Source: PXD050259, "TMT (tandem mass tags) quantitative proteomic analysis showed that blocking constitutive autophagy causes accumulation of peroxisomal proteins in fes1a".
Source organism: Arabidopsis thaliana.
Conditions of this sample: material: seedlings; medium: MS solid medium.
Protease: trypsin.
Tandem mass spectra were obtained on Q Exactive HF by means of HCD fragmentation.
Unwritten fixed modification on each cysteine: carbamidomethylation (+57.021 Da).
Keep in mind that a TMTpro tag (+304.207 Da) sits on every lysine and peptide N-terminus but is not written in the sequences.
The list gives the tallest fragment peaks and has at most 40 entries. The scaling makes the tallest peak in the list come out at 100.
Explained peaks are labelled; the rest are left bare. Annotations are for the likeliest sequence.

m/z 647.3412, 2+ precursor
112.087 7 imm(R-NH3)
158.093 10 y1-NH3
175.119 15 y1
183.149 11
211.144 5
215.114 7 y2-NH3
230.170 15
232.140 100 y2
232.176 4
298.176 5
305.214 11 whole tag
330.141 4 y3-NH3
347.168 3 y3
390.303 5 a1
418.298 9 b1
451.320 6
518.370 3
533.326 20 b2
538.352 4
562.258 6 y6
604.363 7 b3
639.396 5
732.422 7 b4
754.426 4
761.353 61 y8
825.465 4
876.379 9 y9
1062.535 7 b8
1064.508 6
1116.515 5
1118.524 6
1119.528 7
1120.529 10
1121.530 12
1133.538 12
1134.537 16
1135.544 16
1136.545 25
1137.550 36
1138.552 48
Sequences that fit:
1. LDAQGGTDGR: confident, 99%
Mods: only the fixed ones
Formula: C46[13C]7H89N15[15N]2O20
Mass error: +2.6 ppm
Backbone bonds with an ion: 7 of 9
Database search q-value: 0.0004
Precursor neutral mass: 1292.668 Da